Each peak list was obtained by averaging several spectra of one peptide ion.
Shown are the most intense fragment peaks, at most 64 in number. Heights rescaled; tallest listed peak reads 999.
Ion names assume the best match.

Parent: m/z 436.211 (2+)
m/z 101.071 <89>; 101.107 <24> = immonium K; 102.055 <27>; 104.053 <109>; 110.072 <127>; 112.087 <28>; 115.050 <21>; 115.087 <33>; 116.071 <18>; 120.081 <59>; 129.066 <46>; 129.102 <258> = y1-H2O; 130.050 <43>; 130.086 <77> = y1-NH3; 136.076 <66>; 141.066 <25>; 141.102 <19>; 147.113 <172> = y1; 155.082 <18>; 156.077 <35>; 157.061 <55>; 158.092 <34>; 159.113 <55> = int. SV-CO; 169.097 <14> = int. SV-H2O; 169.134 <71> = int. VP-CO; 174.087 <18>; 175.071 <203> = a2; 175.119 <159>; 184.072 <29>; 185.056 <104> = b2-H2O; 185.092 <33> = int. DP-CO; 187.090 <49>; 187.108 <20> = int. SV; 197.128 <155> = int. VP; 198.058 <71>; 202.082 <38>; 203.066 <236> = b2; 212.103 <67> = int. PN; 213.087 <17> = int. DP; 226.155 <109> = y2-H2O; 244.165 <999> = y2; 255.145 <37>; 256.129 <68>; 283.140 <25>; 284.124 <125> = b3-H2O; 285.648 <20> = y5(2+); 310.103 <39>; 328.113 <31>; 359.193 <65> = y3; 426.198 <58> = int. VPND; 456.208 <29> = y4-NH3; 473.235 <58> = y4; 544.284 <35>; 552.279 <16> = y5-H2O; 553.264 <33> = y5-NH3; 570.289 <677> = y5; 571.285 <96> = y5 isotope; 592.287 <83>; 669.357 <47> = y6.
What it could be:
1. N(+0.98)SVPNDPK (very strong, 99%)
PTMs: deamidation on N1
Formula: C36H58N10O15
Monoisotopic mass: 870.4083 Da
Explained intensity: 71%
Backbone bonds with an ion: 6 of 7
Residues the ladder does not order: N1-S2

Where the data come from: This one is from Escherichia coli. For these spectra the fragmentation method was HCD.